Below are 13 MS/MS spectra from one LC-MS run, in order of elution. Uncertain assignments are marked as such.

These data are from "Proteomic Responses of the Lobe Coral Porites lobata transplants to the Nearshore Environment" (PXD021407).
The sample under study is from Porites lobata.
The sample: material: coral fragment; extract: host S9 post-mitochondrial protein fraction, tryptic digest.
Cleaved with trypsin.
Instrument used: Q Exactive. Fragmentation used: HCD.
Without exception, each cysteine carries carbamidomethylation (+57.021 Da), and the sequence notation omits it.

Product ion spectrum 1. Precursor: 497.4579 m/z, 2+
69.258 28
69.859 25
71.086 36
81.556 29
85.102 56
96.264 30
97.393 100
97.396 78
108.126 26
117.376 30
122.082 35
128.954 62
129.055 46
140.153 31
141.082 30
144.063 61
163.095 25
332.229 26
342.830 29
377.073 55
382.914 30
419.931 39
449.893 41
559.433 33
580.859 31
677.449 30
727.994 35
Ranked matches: no reliable match
Observed mass: 992.901 Da

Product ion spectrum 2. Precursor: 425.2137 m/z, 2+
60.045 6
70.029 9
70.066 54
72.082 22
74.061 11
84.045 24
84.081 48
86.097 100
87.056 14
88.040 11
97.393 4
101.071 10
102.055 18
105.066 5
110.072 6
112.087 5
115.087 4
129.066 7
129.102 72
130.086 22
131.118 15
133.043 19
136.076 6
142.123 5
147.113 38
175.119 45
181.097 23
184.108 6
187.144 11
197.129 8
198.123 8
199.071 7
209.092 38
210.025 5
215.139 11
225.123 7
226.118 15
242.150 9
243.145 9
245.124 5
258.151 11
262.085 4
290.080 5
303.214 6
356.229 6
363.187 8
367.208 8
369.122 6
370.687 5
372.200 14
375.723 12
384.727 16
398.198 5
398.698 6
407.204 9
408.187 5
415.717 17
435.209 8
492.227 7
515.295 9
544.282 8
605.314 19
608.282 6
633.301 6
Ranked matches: not identified
Observed mass: 848.413 Da

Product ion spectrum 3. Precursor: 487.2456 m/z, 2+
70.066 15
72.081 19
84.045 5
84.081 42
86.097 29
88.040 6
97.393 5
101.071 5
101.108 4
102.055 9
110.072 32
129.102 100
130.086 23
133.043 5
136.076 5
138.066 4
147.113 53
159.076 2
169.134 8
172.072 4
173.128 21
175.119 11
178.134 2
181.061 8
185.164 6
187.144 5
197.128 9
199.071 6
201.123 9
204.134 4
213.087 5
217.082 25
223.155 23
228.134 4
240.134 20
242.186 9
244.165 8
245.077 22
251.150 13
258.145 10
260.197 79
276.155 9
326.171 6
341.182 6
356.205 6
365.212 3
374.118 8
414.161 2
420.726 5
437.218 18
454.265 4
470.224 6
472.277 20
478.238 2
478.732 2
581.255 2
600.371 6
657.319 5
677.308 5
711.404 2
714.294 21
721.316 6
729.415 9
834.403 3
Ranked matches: {"DEEKPDLK": "likely, 80%"}
Observed mass: 972.477 Da
Marked peaks: 129.102: y1-H2O; 260.197: y2; 147.113: y1; 84.081: immonium K-NH3; 86.097: immonium L/I; 217.082: a2; 130.086: y1-NH3; 245.077: b2; 714.294: b6; 472.277: y4; 240.134: internal EK-H2O; 70.066: immonium P; 258.145: internal EK; 242.186: y2-H2O; 729.415: y6; 102.055: immonium E; 374.118: b3; 470.224: internal EKPD; 341.182: internal KPD; 326.171: internal PDL; 88.040: a1; 356.205: y6-H2O++; 600.371: y5; 420.726: y7-H2O++; 84.045: immonium E-H2O; 213.087: internal PD; 101.108: immonium K; 454.265: y4-H2O; 365.212: y6++; 581.255: b5-H2O; 711.404: y6-H2O; 478.238: precursor-H2O++; 478.732: precursor-NH3++

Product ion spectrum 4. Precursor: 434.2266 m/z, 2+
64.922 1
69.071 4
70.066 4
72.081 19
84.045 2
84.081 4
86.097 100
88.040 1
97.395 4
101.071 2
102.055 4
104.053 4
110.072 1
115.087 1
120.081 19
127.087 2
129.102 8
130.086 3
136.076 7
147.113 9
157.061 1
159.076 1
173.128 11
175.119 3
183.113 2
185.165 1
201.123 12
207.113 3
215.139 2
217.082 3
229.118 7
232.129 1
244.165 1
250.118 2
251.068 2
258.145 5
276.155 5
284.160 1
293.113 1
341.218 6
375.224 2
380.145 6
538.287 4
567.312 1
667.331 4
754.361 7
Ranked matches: {"ISEYVEK": "confident, 98%"}
Modified residues: none
Observed mass: 866.439 Da
Marked peaks: 86.097: immonium L/I; 72.081: immonium V; 201.123: b2; 173.128: a2; 147.113: y1; 129.102: y1-H2O; 754.361: y6; 229.118: internal VE; 136.076: immonium Y; 380.145: internal SEY; 258.145: y2-H2O; 276.155: y2; 84.081: immonium K-NH3; 538.287: y4; 667.331: y5; 102.055: immonium E; 217.082: internal SE; 130.086: y1-NH3; 375.224: y3; 84.045: immonium E-H2O; 183.113: b2-H2O; 293.113: internal EY

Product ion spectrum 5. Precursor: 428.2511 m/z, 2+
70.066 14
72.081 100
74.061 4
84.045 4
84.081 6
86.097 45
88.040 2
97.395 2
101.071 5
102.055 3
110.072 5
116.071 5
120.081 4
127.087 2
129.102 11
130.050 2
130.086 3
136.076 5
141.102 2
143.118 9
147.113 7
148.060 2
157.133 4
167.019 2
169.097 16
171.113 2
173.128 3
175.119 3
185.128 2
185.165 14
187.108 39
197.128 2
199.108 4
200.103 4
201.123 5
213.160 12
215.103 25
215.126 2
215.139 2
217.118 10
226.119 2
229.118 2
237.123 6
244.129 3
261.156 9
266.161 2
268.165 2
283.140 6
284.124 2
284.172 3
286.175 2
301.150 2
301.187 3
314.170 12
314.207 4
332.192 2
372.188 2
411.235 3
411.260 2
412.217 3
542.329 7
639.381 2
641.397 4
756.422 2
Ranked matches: {"VDVIPANK": "confident, 98%"}
Modified residues: none
Observed mass: 854.488 Da
Marked peaks: 72.081: immonium V; 86.097: immonium L/I; 187.108: a2; 215.103: b2; 169.097: internal PA; 70.066: immonium P; 185.165: internal VI-CO; 314.170: b3; 213.160: internal VI; 129.102: y1-H2O; 261.156: y2; 147.113: y1; 542.329: y5; 84.081: immonium K-NH3; 283.140: internal PAN; 641.397: y6; 130.086: y1-NH3; 244.129: y2-NH3; 412.217: y4-NH3; 411.235: y4-H2O; 88.040: immonium D; 286.175: a3; 141.102: internal PA-CO; 332.192: y3; 756.422: y7; 215.126: y4++

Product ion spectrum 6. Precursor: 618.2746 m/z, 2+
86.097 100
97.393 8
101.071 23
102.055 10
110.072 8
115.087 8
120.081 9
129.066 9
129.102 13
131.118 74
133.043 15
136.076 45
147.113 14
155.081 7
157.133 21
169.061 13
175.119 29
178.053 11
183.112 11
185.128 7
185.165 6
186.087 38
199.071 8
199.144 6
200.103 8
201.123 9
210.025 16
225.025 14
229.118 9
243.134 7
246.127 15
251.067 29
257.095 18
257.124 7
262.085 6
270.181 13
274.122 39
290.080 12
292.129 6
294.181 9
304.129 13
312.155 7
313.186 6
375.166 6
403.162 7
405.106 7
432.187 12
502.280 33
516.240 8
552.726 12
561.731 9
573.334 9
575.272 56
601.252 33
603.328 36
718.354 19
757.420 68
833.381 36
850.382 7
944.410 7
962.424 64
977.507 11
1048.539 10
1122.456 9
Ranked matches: {"LCEDDTPMVR": "confident, 98%"}
Modified residues: only the fixed ones
Observed mass: 1234.535 Da
Marked peaks: 86.097: immonium L/I; 962.424: y8; 274.122: b2; 603.328: y5; 833.381: y7; 502.280: y4; 175.119: y1; 718.354: y6; 133.043: immonium C(cam); 246.127: a2; 552.726: y9-H2O++; 102.055: immonium E; 561.731: y9++; 1122.456: y9; 405.106: internal CED; 944.410: y8-H2O; 403.162: b3; 375.166: a3

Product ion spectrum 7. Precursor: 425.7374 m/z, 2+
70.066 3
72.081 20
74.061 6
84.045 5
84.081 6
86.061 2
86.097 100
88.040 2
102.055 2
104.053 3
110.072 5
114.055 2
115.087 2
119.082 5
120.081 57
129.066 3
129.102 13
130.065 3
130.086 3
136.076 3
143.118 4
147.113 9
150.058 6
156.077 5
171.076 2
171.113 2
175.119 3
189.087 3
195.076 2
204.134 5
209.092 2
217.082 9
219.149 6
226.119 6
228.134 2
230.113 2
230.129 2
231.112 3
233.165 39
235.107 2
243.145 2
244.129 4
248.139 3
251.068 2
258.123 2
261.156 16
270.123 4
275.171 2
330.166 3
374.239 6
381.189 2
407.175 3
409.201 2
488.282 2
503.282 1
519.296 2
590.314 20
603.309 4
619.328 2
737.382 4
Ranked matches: {"LFDTINK": "possible, 50%", "AYELLNK": "unlikely, 10%"}
Observed mass: 849.460 Da
Marked peaks for the leading candidate: 86.097: immonium L/I; 120.081: immonium F; 233.165: a2; 590.314: b5; 261.156: b2; 129.102: y1-H2O; 147.113: y1; 217.082: internal DT; 374.239: y3; 74.061: immonium T; 84.081: immonium K-NH3; 244.129: y2-NH3; 737.382: y6; 130.086: y1-NH3; 330.166: internal DTI; 189.087: internal DT-CO; 243.145: y2-H2O; 228.134: internal IN; 88.040: immonium D

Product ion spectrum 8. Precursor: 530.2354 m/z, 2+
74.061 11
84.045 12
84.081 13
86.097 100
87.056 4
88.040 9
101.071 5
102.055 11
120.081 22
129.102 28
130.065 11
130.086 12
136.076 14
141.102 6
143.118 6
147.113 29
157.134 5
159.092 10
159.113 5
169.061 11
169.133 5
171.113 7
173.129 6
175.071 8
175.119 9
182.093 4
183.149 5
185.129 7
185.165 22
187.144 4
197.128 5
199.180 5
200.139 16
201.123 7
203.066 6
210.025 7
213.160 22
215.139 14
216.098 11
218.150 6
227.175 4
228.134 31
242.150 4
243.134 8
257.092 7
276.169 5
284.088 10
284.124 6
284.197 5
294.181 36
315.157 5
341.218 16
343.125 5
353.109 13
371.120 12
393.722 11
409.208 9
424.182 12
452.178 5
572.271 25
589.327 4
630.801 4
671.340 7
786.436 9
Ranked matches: {"EGDSVYDFK": "probable, 95%"}
Modified residues: none
Observed mass: 1058.456 Da
Marked peaks: 294.181: y2; 147.113: y1; 129.102: y1-H2O; 572.271: y4; 120.081: immonium F; 136.076: immonium Y; 84.081: immonium K-NH3; 130.086: y1-NH3; 371.120: b4-H2O; 84.045: immonium E-H2O; 102.055: a1; 169.061: b2-H2O; 284.088: b3-H2O; 409.208: y3; 88.040: immonium D; 671.340: y5; 276.169: y2-H2O

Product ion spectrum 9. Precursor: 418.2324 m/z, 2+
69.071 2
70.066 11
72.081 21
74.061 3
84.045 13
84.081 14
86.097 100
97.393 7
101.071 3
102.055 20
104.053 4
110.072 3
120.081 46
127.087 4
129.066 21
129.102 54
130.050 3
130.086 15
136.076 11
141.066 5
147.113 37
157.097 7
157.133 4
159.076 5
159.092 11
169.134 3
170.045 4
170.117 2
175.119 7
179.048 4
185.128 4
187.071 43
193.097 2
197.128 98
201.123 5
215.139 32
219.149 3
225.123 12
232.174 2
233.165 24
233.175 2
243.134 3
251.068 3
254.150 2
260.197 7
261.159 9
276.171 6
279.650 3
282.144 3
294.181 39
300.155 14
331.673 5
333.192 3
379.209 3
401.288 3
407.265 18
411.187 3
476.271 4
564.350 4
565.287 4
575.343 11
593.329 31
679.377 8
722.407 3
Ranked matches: {"EIGEIFK": "likely, 80%"}
Observed mass: 834.450 Da
Marked peaks: 86.097: immonium L/I; 129.102: y1-H2O; 120.081: immonium F; 187.071: internal GE; 294.181: y2; 147.113: y1; 215.139: a2; 593.329: y5; 233.165: internal IF-CO; 102.055: a1; 407.265: y3; 130.086: y1-NH3; 84.081: immonium K-NH3; 300.155: b3; 84.045: immonium E-H2O; 225.123: b2-H2O; 261.159: internal IF; 276.171: y2-H2O; 159.076: internal GE-CO; 411.187: b4-H2O; 282.144: b3-H2O; 243.134: b2

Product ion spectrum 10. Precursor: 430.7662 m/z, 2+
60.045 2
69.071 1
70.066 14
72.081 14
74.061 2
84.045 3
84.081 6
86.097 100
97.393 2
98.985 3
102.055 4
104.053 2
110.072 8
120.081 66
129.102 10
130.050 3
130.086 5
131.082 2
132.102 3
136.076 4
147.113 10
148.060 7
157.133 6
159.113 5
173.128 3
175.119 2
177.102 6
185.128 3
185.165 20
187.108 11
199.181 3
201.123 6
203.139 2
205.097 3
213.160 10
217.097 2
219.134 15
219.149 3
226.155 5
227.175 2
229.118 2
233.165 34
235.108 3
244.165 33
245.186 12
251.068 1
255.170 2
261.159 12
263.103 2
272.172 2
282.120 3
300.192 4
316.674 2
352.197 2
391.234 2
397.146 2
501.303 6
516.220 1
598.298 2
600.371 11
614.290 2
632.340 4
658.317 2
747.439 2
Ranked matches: {"LFVGSIPK": "likely, 75%"}
Observed mass: 859.518 Da
Marked peaks: 86.097: immonium L/I; 120.081: immonium F; 233.165: a2; 244.165: y2; 70.066: immonium P; 72.081: immonium V; 261.159: b2; 600.371: y6; 147.113: y1; 129.102: y1-H2O; 84.081: immonium K-NH3; 501.303: y5; 201.123: internal SI; 226.155: y2-H2O; 130.086: y1-NH3; 173.128: internal SI-CO; 747.439: y7; 60.045: immonium S

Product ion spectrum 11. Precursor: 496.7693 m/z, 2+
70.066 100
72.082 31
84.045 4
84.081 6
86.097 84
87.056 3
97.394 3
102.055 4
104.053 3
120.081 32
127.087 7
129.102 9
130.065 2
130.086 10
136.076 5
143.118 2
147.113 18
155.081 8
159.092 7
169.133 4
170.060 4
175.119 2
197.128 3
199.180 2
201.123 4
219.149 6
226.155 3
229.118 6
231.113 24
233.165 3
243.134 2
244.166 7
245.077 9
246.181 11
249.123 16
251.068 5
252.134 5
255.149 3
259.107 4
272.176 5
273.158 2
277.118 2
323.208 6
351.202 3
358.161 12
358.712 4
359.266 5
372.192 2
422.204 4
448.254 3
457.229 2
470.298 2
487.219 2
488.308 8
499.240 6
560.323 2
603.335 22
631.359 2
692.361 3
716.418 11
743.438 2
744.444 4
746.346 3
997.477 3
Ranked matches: {"EFLDEIVK": "probable, 95%"}
Modified residues: none
Observed mass: 991.524 Da
Marked peaks: 86.097: immonium L/I; 120.081: immonium F; 72.082: immonium V; 603.335: y5; 147.113: y1; 249.123: a2; 358.161: internal LDE; 716.418: y6; 246.181: y2; 130.086: y1-NH3; 245.077: internal DE; 129.102: y1-H2O; 488.308: y4; 229.118: internal LD; 84.081: immonium K-NH3; 359.266: y3; 102.055: a1; 358.712: y6++; 84.045: immonium E-H2O; 201.123: internal LD-CO; 259.107: b2-H2O; 243.134: internal EI; 372.192: b3-H2O; 470.298: y4-H2O; 277.118: b2; 457.229: internal DEIV; 487.219: b4-H2O

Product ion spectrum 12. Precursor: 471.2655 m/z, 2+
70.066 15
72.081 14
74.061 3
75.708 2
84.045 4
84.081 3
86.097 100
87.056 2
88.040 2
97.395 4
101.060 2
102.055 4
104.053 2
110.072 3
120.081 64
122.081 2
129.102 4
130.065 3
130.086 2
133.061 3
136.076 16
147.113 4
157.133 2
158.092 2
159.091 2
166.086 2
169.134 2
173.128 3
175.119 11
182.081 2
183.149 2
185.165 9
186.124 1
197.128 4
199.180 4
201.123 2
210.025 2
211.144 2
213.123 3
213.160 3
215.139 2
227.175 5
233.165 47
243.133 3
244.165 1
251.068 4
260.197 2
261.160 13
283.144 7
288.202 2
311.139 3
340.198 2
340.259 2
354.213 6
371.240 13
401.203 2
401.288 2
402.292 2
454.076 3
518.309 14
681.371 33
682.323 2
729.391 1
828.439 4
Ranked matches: {"LFYFPVR": "probable, 85%"}
Modified residues: none
Observed mass: 940.516 Da
Marked peaks: 86.097: immonium L/I; 120.081: immonium F; 233.165: a2; 681.371: y5; 136.076: immonium Y; 70.066: immonium P; 72.081: immonium V; 518.309: y4; 261.160: b2; 371.240: y3; 175.119: y1; 283.144: internal FY-CO; 354.213: y3-NH3; 828.439: y6; 197.128: internal PV; 311.139: internal FY; 169.134: internal PV-CO; 158.092: y1-NH3

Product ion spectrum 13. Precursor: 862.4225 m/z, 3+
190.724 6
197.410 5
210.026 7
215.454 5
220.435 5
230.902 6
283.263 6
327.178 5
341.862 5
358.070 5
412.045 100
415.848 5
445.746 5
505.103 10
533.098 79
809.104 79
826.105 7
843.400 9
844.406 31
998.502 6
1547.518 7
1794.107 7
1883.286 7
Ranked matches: unidentified
Observed mass: 2584.246 Da